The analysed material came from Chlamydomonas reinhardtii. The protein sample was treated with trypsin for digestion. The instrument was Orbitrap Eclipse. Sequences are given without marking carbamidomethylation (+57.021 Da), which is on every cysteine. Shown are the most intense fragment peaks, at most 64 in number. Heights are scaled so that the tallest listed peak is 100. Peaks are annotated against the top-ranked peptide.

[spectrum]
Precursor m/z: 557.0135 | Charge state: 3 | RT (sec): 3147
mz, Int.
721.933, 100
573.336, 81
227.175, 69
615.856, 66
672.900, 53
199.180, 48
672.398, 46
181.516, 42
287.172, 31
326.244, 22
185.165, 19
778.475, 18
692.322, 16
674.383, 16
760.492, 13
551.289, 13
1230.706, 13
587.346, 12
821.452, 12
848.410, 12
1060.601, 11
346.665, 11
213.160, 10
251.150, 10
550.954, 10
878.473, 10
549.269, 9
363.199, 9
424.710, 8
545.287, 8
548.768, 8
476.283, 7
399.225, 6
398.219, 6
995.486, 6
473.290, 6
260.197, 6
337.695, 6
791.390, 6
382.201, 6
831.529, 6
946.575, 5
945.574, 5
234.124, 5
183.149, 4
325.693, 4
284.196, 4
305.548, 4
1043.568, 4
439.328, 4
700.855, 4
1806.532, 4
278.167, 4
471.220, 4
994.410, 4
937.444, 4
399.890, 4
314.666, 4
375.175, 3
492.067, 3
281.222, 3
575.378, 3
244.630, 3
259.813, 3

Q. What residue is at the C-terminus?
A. Lysine, K.

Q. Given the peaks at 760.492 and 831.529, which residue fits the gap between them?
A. Subtraction gives 71.037, which matches the residue mass of alanine (A) (71.037).

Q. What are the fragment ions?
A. y2 260.197, y5 575.378, y7 760.492, y8 831.529, y9 945.574, y9^2+ 473.290, y10 1060.601, y11^2+ 587.346, y12 1230.706, y12^2+ 615.856, y13^2+ 672.398, y14^2+ 721.933, y15^2+ 778.475, b2 227.175, b3 326.244, b4 439.328, y10-NH3 1043.568, a2 199.180, internal LV-CO 185.165, internal LV 213.160, internal LGL 284.196, internal GKT 287.172, internal LGLD 399.225, y13^2+ M+1 672.900, y9 M+1 946.575

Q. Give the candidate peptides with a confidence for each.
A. ILVLGLDNAGKTTILK
Reliability: near certain

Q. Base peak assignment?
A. The annotation at m/z 721.933 is y14^2+, which stands for the last 14 residues (VLGLDNAGKTTILK), charge 2+.

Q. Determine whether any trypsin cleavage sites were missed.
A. 1; cleavage was missed after K11.

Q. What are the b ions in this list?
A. b2, b3 and b4.